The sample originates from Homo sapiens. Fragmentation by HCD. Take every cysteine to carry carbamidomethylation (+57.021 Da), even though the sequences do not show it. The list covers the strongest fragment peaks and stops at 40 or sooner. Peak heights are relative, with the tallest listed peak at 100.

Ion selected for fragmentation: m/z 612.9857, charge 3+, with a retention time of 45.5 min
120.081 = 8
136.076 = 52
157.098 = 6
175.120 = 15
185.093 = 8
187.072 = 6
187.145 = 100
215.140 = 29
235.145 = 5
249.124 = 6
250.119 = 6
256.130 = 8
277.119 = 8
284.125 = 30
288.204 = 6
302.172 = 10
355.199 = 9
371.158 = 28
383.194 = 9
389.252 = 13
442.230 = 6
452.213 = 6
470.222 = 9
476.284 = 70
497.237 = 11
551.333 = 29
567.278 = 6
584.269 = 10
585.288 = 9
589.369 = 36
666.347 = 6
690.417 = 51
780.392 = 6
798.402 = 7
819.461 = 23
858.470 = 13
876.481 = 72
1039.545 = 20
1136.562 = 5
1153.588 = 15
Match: TISPADVNYGETLSTLR
Confidence in the match: confident, 99%
Modified residues: none | Molecular formula: C79H129N21O29 | Error: +4.8 ppm | Intensity explained: 87% | Cleavages seen: 13 of 16 | From protein: Kinesin-like protein KIF16B (KIF16B, Q96L93) | Position in protein: 334-350 | Measured neutral mass: 1835.935 Da
Peak annotations: 136.076 = imm(Y), 157.098 = SP-CO internal, 175.120 = y1, 185.093 = SP internal, 187.072 = AD internal, 187.145 = a2, 215.140 = b2, 256.130 = SPA internal, 284.125 = PAD internal, 288.204 = y2, 302.172 = b3, 371.158 = SPAD internal, 383.194 = PADV internal, 389.252 = y3, 476.284 = y4, 497.237 = PADVN internal, 567.278 = b6-H2O, 585.288 = b6, 589.369 = y5, 666.347 = b7-H2O, 690.417 = y6, 780.392 = b8-H2O, 798.402 = b8, 819.461 = y7, 858.470 = y8-H2O, 876.481 = y8, 1039.545 = y9, 1136.562 = y10-NH3, 1153.588 = y10